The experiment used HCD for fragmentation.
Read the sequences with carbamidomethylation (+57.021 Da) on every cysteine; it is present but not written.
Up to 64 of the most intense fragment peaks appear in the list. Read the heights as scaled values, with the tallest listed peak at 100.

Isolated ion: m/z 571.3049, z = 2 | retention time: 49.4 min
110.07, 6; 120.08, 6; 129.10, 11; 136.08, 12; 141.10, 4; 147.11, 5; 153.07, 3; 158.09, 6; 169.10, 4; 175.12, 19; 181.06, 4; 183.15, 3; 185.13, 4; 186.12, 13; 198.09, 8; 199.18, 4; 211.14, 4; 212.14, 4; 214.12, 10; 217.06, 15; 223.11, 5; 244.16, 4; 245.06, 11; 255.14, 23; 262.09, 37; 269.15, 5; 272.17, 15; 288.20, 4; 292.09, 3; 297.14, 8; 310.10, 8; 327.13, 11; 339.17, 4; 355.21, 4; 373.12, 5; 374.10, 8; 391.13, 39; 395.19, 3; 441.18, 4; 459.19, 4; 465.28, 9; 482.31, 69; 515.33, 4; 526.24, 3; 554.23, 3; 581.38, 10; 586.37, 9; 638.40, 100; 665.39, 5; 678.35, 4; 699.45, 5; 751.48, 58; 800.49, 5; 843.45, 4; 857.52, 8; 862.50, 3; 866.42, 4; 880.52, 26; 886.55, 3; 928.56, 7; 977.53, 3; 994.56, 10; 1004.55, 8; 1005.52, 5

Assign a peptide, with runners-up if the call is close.
M[Oxidation]NEIGVPLPR, 99%

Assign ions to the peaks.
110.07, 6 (unassigned); 120.08, 6 (unassigned); 129.10, 11 (unassigned); 136.08, 12 (unassigned); 141.10, 4 (unassigned); 147.11, 5 (unassigned); 153.07, 3 (unassigned); 158.09, 6 (y1-NH3); 169.10, 4 (unassigned); 175.12, 19 (y1); 181.06, 4 (unassigned); 183.15, 3 (internal-PL-CO); 185.13, 4 (unassigned); 186.12, 13 (unassigned); 198.09, 8 (b2-CH4SO); 199.18, 4 (unassigned); 211.14, 4 (internal-PL); 212.14, 4 (unassigned); 214.12, 10 (unassigned); 217.06, 15 (unassigned); 223.11, 5 (unassigned); 244.16, 4 (unassigned); 245.06, 11 (b2-NH3); 255.14, 23 (y2-NH3); 262.09, 37 (b2); 269.15, 5 (unassigned); 272.17, 15 (y2); 288.20, 4 (unassigned); 292.09, 3 (unassigned); 297.14, 8 (unassigned); 310.10, 8 (unassigned); 327.13, 11 (b3-CH4SO); 339.17, 4 (unassigned); 355.21, 4 (unassigned); 373.12, 5 (b3-H2O); 374.10, 8 (b3-NH3); 391.13, 39 (b3); 395.19, 3 (unassigned); 441.18, 4 (unassigned); 459.19, 4 (unassigned); 465.28, 9 (y4-NH3); 482.31, 69 (y4); 515.33, 4 (unassigned); 526.24, 3 (unassigned); 554.23, 3 (unassigned); 581.38, 10 (y5); 586.37, 9 (unassigned); 638.40, 100 (y6); 665.39, 5 (unassigned); 678.35, 4 (unassigned); 699.45, 5 (unassigned); 751.48, 58 (y7); 800.49, 5 (unassigned); 843.45, 4 (unassigned); 857.52, 8 (unassigned); 862.50, 3 (unassigned); 866.42, 4 (unassigned); 880.52, 26 (y8); 886.55, 3 (unassigned); 928.56, 7 (unassigned); 977.53, 3 (y9-NH3); 994.56, 10 (y9); 1004.55, 8 (unassigned); 1005.52, 5 (unassigned)

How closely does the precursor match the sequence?
Compared with the calculated m/z (571.3053), the error amounts to -0.8 ppm.

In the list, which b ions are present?
b2 and b3.

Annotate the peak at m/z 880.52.
mz=880.52; ion=y8; description=the last 8 residues (EIGVPLPR), charge 1+